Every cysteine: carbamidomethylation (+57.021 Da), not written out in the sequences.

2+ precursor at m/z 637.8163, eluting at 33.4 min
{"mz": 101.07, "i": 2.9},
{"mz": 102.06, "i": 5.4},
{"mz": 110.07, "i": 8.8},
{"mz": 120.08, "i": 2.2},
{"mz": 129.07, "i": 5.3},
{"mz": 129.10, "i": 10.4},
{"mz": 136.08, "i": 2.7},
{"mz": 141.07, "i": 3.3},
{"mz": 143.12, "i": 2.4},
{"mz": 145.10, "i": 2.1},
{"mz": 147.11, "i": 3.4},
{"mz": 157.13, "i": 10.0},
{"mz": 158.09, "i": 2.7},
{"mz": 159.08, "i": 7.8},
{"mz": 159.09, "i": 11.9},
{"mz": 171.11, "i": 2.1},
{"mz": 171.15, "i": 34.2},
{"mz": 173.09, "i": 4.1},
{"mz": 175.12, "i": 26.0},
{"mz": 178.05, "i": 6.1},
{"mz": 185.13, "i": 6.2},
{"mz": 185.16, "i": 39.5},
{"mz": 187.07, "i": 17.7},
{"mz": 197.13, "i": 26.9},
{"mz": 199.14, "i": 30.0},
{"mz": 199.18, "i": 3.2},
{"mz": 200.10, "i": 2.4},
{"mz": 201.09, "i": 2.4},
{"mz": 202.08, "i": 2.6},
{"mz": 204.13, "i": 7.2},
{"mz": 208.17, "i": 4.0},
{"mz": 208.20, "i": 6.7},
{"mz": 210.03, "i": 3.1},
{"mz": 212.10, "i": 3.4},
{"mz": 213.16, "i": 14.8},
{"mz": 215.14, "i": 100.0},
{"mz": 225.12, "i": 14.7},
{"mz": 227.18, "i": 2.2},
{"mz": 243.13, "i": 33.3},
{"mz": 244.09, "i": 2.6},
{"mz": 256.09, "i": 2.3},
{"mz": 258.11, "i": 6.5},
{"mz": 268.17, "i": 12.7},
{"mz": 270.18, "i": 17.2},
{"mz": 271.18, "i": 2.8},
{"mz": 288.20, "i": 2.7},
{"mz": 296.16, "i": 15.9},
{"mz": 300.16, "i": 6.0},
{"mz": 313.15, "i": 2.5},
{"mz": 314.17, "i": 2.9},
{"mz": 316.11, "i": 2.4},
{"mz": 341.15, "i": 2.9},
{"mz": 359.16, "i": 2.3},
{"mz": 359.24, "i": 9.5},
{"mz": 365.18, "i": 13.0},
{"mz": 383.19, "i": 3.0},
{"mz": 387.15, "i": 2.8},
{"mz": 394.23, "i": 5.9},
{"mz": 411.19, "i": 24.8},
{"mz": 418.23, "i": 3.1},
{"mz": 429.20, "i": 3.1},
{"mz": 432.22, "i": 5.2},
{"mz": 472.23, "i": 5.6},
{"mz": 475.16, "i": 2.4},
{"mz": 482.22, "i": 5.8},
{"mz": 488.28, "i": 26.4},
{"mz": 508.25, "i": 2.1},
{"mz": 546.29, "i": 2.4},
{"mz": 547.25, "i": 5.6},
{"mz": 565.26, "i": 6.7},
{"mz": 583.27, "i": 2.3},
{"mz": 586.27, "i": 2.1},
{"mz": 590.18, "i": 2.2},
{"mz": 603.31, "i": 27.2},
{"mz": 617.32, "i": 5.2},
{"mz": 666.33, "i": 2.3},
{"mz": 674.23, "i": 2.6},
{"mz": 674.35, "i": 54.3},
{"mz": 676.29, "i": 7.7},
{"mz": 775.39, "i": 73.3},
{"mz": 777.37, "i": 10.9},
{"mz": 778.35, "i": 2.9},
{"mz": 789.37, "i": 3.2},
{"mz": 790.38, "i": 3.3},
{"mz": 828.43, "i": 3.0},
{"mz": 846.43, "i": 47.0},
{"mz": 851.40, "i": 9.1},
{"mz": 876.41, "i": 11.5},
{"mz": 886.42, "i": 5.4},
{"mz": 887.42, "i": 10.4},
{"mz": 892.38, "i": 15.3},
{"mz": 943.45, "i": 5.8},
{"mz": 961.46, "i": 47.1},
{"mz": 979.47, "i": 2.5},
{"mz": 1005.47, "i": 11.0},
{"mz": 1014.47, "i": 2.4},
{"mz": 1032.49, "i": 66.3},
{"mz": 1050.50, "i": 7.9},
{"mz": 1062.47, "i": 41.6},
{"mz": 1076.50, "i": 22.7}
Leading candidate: ELADATADEAIR, probability 0.99
Modifications: none
Calculated mass: 1273.6150 Da
Precursor error: +2.4 ppm
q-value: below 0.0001
From protein: Adenosine 5'-phosphosulfate reductase (cysH, A0A9R0P300)
Protein positions: 17-28
Species: Amycolatopsis mediterranei
Neutral mass: 1273.618 Da
Fragment annotation:
m/z 102.06: a(1)
m/z 145.10: int AT-CO
m/z 157.13: int LA-CO
m/z 158.09: y(1)-NH3
m/z 159.08: int AD-CO
m/z 173.09: int AT
m/z 175.12: y(1)
m/z 185.13: int LA
m/z 187.07: int AD
m/z 201.09: int EA
m/z 215.14: a(2)
m/z 225.12: b(2)-H2O
m/z 243.13: b(2)
m/z 258.11: int ADA
m/z 271.18: y(2)-NH3
m/z 288.20: y(2)
m/z 296.16: b(3)-H2O
m/z 300.16: int LAD
m/z 314.17: b(3)
m/z 316.11: int ADE
m/z 359.16: int ADAT
m/z 359.24: y(3)
m/z 387.15: int ADEA
m/z 411.19: b(4)-H2O
m/z 429.20: b(4)
m/z 482.22: b(5)-H2O
m/z 488.28: y(4)
m/z 583.27: b(6)-H2O
m/z 603.31: y(5)
m/z 674.35: y(6)
m/z 775.39: y(7)
m/z 828.43: y(8)-H2O
m/z 846.43: y(8)
m/z 943.45: y(9)-H2O
m/z 961.46: y(9)
m/z 1032.49: y(10)

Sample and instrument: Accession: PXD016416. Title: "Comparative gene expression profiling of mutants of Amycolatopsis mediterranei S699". The sample was prepared from Amycolatopsis mediterranei S699. Protease for the digest: trypsin. Acquired on Q Exactive.